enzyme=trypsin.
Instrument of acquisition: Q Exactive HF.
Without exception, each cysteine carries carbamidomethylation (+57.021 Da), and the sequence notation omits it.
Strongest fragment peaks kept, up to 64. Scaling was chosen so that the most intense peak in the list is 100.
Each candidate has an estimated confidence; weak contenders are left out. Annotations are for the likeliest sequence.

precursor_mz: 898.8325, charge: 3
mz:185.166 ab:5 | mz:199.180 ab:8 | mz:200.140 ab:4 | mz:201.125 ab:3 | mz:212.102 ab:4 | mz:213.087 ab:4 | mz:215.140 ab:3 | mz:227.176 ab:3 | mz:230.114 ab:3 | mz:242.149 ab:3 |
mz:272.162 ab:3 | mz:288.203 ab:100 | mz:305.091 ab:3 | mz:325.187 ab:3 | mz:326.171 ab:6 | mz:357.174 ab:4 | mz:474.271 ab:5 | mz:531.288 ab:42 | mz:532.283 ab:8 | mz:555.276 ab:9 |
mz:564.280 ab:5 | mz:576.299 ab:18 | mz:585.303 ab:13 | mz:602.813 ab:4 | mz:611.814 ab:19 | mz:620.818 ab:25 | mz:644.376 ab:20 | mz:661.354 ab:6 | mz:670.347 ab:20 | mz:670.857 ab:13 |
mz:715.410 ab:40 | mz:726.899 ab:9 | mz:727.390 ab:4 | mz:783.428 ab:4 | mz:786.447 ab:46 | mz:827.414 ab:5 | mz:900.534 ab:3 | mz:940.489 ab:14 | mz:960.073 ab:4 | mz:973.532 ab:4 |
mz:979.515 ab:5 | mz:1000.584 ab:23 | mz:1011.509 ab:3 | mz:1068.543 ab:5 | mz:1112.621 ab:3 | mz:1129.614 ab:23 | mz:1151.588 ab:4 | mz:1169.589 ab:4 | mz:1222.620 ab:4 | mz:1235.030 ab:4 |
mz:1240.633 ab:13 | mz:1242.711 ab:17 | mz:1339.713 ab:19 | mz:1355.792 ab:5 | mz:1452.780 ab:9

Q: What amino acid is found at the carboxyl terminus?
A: Arginine, written R.

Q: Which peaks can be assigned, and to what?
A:
288.20 → y2
474.27 → y4
531.29 → y5
644.38 → y6
715.41 → y7
786.45 → y8
1000.58 → y10
1129.61 → y11
1242.71 → y12
1355.79 → y13
242.15 → b3
827.41 → b8
940.49 → b9
1068.54 → b10
1169.59 → b11
585.30 → b11++
1240.63 → b12
620.82 → b12++
1339.71 → b13
670.35 → b13++
1452.78 → b14
726.90 → b14++
783.43 → b15++
1151.59 → b11-H2O
576.30 → b11-H2O++
1222.62 → b12-H2O
611.81 → b12-H2O++
661.35 → b13-H2O++
199.18 → internal-LI-CO
201.13 → internal-SL
212.10 → internal-QT-H2O
215.14 → internal-TI
227.18 → internal-LI
230.11 → internal-QT
272.16 → internal-TAV
357.17 → internal-LGAD

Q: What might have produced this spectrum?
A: IAGSLHM(ox)TIQTAVLIETLAALGADIR, probability 99%

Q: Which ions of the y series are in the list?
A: y2, y4, y5, y6, y7, y8, y10, y11, y12 and y13.

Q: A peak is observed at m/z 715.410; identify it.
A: The ion y7 gives the peak at m/z 715.410; it corresponds to the last 7 residues (ALGADIR), charge 1+.

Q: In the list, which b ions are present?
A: b3, b8, b9, b10, b11, b12, b13, b14 and b15.

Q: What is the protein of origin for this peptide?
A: Adenosylhomocysteinase (ahcY, A0A1I7MV39, Hyphomicrobium facile), residues 51 to 76 (not unique: other genes encoding it, 1).